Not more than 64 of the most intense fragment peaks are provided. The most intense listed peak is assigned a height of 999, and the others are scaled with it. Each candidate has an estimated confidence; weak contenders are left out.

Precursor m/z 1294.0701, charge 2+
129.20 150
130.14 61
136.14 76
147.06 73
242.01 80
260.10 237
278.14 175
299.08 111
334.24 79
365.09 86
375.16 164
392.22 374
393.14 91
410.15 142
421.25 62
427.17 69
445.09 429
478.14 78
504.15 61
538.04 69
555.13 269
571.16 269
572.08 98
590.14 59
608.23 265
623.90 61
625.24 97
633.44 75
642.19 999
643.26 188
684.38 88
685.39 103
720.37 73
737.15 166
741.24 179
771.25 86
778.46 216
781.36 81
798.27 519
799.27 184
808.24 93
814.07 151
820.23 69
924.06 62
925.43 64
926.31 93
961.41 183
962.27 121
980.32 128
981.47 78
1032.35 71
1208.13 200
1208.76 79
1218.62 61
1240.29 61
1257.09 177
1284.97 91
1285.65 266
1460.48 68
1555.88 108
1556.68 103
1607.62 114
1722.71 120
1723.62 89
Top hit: [Carbamidomethyl]-DSGQYEKDFLEADAYGVSYNMK
Reliability: 0.80
Alternative assignments: D[Carbamidomethyl]SGQYEKDFLEADAYGVSYNMK (0.10)
The site of the modification is ambiguous.
Fragment matches under the best match: y5+ 642.19, y7+ 798.27, b4+ 445.09, y3+ 392.22, y4+ 555.13, b5+ 608.23, b2+ or y2-H2O+ 260.10, b13++ 778.46, y21++ 1208.13, y5+ iso1 643.26, y7+ iso1 799.27, y8+ 961.41, y6+ 741.24, y2+ 278.14, b6+ 737.15, y3-NH3+ 375.16, b14++ 814.07, b8+ 980.32, y15+ 1722.71, y14+ 1607.62, b3-H2O+ 299.08, b11++ 685.39, y5-NH3+ 625.24, precursor-H2O++ 1284.97, y3+ iso1 393.14, y15+ iso1 1723.62, y7-NH3+ 781.36, b2-H2O+ 242.01, b8+ iso1 981.47, imm(Y) 136.14, b6-NH3+ 720.37, y1+ 147.06, y9+ 1032.35, y4-NH3+ 538.04, b4-H2O+ 427.17, y13+ 1460.48, b16++ 924.06, y11+ 1218.62, b5-H2O+ 590.14

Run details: For digestion, trypsin was used. The data were collected using HCD fragmentation. Fragment m/z values are accurate only to about 0.5.